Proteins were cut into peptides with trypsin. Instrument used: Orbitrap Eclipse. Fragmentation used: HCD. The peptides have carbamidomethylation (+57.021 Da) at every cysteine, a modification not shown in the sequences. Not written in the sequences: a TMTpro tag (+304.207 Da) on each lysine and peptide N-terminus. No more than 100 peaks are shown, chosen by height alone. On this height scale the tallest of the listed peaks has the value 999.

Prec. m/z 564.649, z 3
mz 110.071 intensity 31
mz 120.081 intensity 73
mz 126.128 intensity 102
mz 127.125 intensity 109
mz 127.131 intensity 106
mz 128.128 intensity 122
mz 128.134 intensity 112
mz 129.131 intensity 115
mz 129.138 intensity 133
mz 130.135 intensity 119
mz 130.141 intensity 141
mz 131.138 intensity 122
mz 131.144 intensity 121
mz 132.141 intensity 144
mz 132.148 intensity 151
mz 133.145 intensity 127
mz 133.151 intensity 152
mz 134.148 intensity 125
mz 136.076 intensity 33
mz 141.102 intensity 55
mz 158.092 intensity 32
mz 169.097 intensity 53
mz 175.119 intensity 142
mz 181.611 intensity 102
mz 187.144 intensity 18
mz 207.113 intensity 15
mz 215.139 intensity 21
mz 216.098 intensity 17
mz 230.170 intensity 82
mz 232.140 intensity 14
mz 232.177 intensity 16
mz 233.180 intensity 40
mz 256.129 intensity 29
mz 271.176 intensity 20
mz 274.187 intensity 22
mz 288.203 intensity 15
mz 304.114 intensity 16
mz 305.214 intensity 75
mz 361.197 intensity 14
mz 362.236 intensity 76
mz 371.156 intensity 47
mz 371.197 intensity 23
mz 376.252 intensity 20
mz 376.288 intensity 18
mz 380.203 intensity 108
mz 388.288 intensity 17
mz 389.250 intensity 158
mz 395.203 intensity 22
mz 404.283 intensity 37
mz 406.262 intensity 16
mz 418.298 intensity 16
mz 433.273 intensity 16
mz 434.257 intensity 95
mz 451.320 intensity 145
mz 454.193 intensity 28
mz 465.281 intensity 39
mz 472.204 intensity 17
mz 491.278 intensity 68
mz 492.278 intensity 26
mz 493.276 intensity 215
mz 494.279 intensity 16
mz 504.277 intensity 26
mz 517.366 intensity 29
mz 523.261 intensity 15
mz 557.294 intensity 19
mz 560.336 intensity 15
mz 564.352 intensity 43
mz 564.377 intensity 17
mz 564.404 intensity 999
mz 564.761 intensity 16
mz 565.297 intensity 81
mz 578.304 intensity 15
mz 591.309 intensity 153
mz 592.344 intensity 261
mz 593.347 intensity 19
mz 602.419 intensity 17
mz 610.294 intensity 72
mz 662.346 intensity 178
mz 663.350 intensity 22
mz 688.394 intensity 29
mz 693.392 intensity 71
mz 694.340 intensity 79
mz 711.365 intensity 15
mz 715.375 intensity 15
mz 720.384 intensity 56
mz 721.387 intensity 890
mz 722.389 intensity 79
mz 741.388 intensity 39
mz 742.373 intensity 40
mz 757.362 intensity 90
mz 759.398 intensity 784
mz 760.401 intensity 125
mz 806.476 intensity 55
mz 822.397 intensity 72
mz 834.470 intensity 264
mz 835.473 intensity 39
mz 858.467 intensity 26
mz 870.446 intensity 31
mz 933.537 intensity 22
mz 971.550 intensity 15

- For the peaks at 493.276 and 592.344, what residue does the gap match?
  Observed 99.068, residue mass 99.068, matched to valine (V).

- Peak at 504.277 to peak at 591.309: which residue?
  Gap of 87.032 observed, consistent with residue mass 87.032 for serine (S).

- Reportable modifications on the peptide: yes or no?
  Modifications to report: none.

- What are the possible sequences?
  - GMVELVPASDTLR | 0.99

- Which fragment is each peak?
  721.39	b4
759.40	y7
834.47	b5
592.34	b3
493.28	b2
662.35	y6
389.25	y3
591.31	y5
133.15	tag reporter
132.15	tag reporter
132.14	tag reporter
175.12	y1
130.14	tag reporter
129.14	tag reporter
133.15	tag reporter
134.15	tag reporter
760.40	y7 M+1
131.14	tag reporter
128.13	tag reporter
131.14	tag reporter
130.14	tag reporter
129.13	tag reporter
128.13	tag reporter
127.13	tag reporter
380.20	y7^2+
127.13	tag reporter
126.13	tag reporter
722.39	b4 M+1
362.24	b1
305.21	intact tag
693.39	a4
141.10	int. PA-28
806.48	a5
169.10	int. PA
371.16	int. PASD
742.37	y7-17
741.39	y7-18
835.47	b5 M+1
465.28	a2
158.09	y1-17
256.13	int. PAS
858.47	y8
504.28	y4
371.20	y7-18^2+
933.54	b6
663.35	y6 M+1
215.14	int. TL
271.18	y2-17
593.35	b3 M+1
187.14	int. TL-28
472.20	int. PASDT
494.28	b2 M+1
304.11	int. SDT
971.55	y9
288.20	y2

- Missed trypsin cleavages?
  It has none.

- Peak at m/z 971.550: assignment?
  m/z: 971.550 | Ion: y9 | Description: the last 9 residues (LVPASDTLR), charge 1+